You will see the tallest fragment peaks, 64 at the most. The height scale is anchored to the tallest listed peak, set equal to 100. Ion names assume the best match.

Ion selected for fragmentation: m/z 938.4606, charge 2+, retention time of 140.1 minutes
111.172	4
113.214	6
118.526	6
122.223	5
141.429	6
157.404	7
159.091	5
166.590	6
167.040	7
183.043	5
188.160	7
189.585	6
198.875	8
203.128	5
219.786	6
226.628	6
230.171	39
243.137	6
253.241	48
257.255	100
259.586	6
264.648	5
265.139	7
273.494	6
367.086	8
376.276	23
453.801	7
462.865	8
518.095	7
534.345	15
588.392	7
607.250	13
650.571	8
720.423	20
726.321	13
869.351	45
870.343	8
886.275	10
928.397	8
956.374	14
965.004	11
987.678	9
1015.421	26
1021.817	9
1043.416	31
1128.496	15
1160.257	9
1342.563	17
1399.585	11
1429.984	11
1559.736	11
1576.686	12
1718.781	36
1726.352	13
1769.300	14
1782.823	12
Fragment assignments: immonium W at 159.09; cleaved tag at 230.17; y1+ at 376.28; y3+ at 534.35; b3+ at 607.25; y4+ at 720.42; b5+ at 869.35; b6+ at 956.37; a7+ at 1015.42; b7+ at 1043.42; b9+ at 1342.56; b10+ at 1399.59
First choice: (+229.16)-GC(+57.02)C(+57.02)FDSSIWGTK(+229.16) 99%
Theoretical neutral mass: 1874.9061 Da; Matched intensity: 34%; Cleavages seen: 8 of 11; Protein match: P-type domain-containing protein (MGAL_10B029140, A0A8B6FWR7); Protein positions: 45-56; Protein's organism: Mytilus galloprovincialis; Observed mass: 1874.907 Da; Stretches of unproven order: G1-C3, F4-D5

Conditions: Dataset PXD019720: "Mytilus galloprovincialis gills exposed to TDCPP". Sample source (organism): Mytilus galloprovincialis. Recorded for this sample: run type: fraction series; material: gills; mixed conditions: control, solvent control (acetone) and TDCPP 10 µg/L at 7 and 28 days; extract: high pH reversed-phase peptide fraction; fraction: fraction 6. Digestion enzyme: trypsin. Data acquired on LTQ Orbitrap Elite.